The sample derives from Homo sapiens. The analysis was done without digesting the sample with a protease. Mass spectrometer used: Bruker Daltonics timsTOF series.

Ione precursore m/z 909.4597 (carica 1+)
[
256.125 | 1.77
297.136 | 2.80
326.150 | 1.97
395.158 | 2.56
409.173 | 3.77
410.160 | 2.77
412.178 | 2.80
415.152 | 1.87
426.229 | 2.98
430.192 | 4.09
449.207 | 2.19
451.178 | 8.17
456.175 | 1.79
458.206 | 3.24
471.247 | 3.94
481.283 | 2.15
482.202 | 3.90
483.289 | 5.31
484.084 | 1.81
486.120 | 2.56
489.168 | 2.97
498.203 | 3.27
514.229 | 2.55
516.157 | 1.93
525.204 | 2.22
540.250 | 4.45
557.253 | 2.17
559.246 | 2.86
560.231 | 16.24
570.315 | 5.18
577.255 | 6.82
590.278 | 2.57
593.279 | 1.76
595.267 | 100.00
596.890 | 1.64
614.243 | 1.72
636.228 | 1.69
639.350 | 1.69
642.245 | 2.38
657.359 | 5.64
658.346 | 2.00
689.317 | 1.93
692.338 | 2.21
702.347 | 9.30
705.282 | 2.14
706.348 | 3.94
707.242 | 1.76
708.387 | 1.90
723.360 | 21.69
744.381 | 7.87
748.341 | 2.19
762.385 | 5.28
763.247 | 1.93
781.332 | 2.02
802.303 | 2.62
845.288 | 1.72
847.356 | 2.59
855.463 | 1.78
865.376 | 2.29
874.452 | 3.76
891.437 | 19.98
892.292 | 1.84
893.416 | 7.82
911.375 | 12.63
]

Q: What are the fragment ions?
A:
595.267: y6
723.360: y7 +K
483.289: b5
570.315: b6 +S
657.359: b7 +S
744.381: b8 +S
409.173: y4-H2O
577.255: y6-H2O
639.350: b7-H2O
891.437: parent-H2O
256.125: internal-PAS
430.192: internal-PASSS

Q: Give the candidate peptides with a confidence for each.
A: SVKPASSSF (0.99)

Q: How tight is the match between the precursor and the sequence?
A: Calculated m/z 909.4676 implies an error of -8.7 ppm.

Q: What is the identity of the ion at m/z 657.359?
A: Ion: b7. m/z: 657.359. Corresponds to the first 7 residues (SVKPASS), charge 1+.